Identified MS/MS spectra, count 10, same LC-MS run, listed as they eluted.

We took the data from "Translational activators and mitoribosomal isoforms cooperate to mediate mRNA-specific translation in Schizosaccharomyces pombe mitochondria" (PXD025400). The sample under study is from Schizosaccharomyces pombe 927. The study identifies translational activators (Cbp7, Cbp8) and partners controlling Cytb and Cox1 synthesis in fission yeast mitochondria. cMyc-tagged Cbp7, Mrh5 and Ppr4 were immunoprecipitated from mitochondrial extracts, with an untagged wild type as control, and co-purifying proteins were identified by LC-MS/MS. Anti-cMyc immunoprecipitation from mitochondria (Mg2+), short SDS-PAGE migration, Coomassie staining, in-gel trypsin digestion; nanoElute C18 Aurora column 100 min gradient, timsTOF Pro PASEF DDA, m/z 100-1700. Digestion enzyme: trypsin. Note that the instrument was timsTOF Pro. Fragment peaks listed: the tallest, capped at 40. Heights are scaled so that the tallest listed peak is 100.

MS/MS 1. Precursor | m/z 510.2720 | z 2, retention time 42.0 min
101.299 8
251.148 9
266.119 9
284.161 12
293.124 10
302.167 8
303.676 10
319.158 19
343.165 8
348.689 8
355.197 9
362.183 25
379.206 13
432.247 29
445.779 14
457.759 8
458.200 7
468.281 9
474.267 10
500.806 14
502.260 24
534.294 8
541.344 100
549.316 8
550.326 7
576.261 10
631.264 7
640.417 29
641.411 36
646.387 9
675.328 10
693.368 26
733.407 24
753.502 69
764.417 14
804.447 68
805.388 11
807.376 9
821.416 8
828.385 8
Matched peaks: y(8) = 804.45 | y(4) = 432.25 | y(7) = 733.41 | y(3) = 319.16 | y(6) = 646.39 | y(9)-H2O²⁺ = 457.76
ID: SQASLTLDGK
ID confidence: 0.99
Probable second peptide in the scan: QHLVPAVVR, charge 2, m/z 509.81; its peaks: b(3) = 379.21 | y(5) = 541.34 | y(6) = 640.42 | y(7) = 753.50

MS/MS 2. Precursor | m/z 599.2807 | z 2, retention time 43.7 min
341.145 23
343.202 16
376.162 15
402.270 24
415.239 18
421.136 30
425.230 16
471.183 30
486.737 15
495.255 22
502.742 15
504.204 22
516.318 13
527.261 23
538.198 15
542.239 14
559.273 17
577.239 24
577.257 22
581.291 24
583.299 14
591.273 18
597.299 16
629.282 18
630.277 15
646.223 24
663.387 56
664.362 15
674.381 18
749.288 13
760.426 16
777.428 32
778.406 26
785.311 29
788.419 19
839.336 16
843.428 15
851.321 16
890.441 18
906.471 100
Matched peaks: y(8) = 906.47 | y(6) = 663.39 | y(7) = 777.43 | b(4) = 421.14 | b(5)-CH4SO = 471.18 | y(4) = 402.27 | y(9)²⁺ = 527.26 | y(9)-CH4SO²⁺ = 495.26 | int. NFN = 376.16 | int. M[+15.9949]ENF = 538.20 | y(5) = 516.32
ID: GSM[+15.9949]ENFNAAIK
ID confidence: 0.99

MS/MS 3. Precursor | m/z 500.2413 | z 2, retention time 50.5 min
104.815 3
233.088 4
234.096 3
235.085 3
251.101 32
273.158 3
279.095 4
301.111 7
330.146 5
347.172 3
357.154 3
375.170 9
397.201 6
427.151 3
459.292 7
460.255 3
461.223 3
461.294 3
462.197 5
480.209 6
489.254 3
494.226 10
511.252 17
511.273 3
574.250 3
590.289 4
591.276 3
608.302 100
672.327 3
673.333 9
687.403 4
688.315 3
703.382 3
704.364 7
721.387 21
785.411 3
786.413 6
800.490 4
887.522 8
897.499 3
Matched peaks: y(5) = 608.30 | a(2) = 251.10 | y(6) = 721.39 | y(4) = 511.25 | y(4)-NH3 = 494.23 | y(6)-NH3 = 704.36 | y(3) = 397.20 | int. PNYS = 462.20 | b(2) = 279.10 | y(5)-H2O = 590.29 | y(5)-NH3 = 591.28 | y(6)-H2O = 703.38
ID: DYLPNYSK
ID confidence: 0.99

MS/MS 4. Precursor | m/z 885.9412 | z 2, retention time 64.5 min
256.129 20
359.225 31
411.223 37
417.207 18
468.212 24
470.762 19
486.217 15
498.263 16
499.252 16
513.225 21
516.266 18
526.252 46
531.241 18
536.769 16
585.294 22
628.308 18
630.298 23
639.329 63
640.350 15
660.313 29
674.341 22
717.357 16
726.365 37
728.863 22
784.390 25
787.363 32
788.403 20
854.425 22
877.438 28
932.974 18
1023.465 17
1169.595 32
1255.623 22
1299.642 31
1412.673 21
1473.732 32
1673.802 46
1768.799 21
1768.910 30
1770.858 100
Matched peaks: y(5) = 639.33 | y(4) = 526.25 | y(3) = 411.22 | y(6) = 726.37 | b(7) = 660.31 | prec-NH3²⁺ = 877.44 | y(15)-NH3²⁺ = 784.39 | y(12) = 1255.62 | b(6)-H2O = 585.29 | y(7) = 854.43 | b(3)-H2O = 256.13 | y(12)²⁺ = 628.31 | b(5) = 516.27 | b(5)-H2O = 498.26
ID: VSSLESGSGLQSLDYTK
ID confidence: 0.90

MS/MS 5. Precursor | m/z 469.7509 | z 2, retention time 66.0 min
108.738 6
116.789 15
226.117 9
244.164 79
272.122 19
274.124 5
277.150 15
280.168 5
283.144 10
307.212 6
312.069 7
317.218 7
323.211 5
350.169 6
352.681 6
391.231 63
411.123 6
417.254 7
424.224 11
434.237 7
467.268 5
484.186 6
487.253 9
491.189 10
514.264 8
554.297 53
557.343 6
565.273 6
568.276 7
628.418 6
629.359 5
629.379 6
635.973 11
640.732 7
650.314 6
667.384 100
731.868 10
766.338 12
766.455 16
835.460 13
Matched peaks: y(5) = 667.38 | y(2) = 244.16 | y(3) = 391.23 | y(4) = 554.30 | b(3) = 272.12 | y(6) = 766.46 | int. IYF = 424.22
ID: DGVIYFPK
ID confidence: 0.99

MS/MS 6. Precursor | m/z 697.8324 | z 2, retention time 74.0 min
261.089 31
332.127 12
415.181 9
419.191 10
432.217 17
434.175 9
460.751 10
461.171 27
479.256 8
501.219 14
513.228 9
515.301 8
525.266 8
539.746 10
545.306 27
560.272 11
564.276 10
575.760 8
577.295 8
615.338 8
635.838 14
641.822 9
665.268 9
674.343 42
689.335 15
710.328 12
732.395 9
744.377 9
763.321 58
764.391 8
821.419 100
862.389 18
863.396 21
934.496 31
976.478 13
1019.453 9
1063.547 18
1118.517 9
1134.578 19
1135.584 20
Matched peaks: y(6) = 821.42 | y(5) = 674.34 | y(7) = 934.50 | b(2) = 261.09 | b(4) = 461.17 | y(4) = 545.31 | y(9)+i = 1135.58 | y(9) = 1134.58 | y(8) = 1063.55 | y(3) = 432.22 | prec-NH3²⁺ = 689.34 | b(3) = 332.13
ID: MEAEIFELEQR
ID confidence: 0.99

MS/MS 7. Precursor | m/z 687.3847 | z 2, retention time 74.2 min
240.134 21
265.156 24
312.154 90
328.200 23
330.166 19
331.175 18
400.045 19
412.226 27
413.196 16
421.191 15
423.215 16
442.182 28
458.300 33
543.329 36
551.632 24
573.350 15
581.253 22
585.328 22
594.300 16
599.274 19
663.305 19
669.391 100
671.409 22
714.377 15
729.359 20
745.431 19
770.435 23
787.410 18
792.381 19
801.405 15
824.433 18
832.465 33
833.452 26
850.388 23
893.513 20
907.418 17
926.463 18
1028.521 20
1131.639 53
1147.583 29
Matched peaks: y(6) = 669.39 | b(3)-H2O = 312.15 | y(10) = 1131.64 | y(4) = 458.30 | y(7) = 832.47 | b(3) = 330.17
ID: EISIVYPNPITK
ID confidence: 0.90

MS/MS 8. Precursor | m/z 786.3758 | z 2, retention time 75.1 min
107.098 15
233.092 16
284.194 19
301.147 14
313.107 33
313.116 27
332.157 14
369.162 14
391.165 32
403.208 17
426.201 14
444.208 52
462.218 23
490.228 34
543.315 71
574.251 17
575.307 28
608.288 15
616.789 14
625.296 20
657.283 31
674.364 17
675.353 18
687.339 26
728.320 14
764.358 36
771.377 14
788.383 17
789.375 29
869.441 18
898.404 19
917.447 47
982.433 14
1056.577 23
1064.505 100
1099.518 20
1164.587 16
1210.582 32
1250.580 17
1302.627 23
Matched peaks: y(9) = 1064.51 | y(5) = 543.32 | y(8) = 917.45 | b(5)-H2O = 490.23 | b(4)-H2O = 391.17 | y(7) = 789.38 | b(8) = 898.40 | y(6) = 674.36 | y(7)-H2O = 771.38
ID: SAYSVFQDMPAVEK
ID confidence: 0.90

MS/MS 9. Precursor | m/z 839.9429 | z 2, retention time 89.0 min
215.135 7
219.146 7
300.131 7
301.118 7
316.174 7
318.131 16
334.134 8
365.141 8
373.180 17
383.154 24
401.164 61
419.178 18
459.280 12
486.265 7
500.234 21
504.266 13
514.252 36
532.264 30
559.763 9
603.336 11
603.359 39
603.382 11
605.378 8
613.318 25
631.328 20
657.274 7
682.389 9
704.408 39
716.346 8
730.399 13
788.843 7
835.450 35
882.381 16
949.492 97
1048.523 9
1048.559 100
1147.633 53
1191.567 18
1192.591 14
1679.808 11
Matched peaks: y(9) = 1048.56 | y(8) = 949.49 | b(4)-H2O = 401.16 | y(10) = 1147.63 | y(5) = 603.36 | y(6) = 704.41 | b(5)-H2O = 514.25 | y(7) = 835.45 | b(5) = 532.26 | b(6)-H2O = 613.32 | b(6) = 631.33 | b(4) = 419.18 | b(3) = 318.13 | b(7) = 730.40 | a(5) = 504.27 | a(6) = 603.34
ID: SETTIVVNMTPLFAR
ID confidence: 0.99

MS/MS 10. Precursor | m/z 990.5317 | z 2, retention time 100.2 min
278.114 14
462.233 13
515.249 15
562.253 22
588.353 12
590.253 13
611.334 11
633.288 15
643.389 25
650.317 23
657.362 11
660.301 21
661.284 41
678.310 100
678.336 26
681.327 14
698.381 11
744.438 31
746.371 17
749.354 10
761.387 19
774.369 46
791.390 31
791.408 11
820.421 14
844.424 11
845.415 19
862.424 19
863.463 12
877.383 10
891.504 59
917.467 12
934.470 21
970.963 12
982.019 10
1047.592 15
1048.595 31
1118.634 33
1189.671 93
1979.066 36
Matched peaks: b(6) = 678.31 | y(13) = 1189.67 | y(9) = 891.50 | b(7)-NH3 = 774.37 | b(6)-NH3 = 661.28 | y(12) = 1118.63 | y(8) = 744.44 | b(7) = 791.39 | y(7) = 643.39 | a(6) = 650.32 | b(6)-H2O = 660.30 | b(8)-NH3 = 845.42 | b(8) = 862.42 | y(11) = 1047.59 | int. YN = 278.11 | b(5)-NH3 = 590.25 | int. IYNA = 462.23 | b(8)-H2O = 844.42 | prec-NH3²⁺ = 982.02
ID: TDIYNAIAAGVFTGGALAVR
ID confidence: 0.90